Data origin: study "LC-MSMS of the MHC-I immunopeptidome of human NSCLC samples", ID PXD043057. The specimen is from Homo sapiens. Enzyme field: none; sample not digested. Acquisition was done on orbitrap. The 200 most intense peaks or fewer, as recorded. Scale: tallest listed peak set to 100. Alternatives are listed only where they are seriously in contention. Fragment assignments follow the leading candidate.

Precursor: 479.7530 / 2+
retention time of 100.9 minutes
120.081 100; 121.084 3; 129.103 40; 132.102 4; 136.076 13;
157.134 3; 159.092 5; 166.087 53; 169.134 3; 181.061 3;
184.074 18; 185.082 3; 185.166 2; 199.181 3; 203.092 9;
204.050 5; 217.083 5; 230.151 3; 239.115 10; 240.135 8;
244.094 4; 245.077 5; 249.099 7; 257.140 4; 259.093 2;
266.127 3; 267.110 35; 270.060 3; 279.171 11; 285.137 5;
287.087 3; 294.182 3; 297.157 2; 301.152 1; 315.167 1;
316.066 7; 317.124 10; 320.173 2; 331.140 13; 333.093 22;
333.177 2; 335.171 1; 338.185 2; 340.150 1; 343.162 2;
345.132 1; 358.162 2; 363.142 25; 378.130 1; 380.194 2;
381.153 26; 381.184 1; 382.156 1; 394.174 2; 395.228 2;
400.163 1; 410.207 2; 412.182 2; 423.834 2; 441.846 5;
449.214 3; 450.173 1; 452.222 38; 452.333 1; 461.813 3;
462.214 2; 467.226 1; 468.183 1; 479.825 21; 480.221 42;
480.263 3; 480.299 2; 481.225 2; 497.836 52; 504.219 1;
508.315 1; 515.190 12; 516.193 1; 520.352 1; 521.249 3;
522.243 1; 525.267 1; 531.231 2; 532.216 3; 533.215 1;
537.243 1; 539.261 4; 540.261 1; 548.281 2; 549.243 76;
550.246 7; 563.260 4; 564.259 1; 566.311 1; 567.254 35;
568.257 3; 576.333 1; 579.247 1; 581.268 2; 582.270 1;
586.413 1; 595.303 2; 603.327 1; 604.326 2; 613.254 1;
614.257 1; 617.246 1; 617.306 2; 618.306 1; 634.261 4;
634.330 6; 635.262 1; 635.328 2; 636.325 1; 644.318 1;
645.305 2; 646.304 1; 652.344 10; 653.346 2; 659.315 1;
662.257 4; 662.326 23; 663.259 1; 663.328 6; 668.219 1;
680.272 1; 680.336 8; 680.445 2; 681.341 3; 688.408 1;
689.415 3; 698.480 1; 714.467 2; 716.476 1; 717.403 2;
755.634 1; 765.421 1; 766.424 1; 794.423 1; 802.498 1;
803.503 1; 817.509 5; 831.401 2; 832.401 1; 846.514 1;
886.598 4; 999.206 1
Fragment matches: 166.087 (y1 +F); 279.171 (y2 +L); 267.110 (b2 +HE); 381.153 (b3 +N); 567.254 (b5 +VS); 680.336 (b6 +I); 249.099 (b2-H2O); 363.142 (b3-H2O); 462.214 (b4-H2O); 549.243 (b5-H2O); 662.326 (b6-H2O); 239.115 (a2); 539.261 (a5); 652.344 (a6); 244.094 (internal-EN); 301.152 (internal-NVS); 343.162 (internal-ENV); 120.081 (F immonium); 121.084 (F immonium M+1); 382.156 (b3 M+1); 540.261 (a5 M+1); 550.246 (b5-H2O M+1); 568.257 (b5 M+1); 653.346 (a6 M+1); 663.328 (b6-H2O M+1); 681.341 (b6 M+1)
Possible sequences:
#1 HENVSILF | 0.95
Chemical formula: C44H67N11O13
Monoisotopic mass: 957.4920 Da
Cleavages seen: 5 of 7
Protein: Adenylate cyclase type 3 (ADCY3, O60266)
Protein positions: 315-322
Neutral mass: 957.491 Da
Order not fixed by the main ion series: H1-E2, V4-S5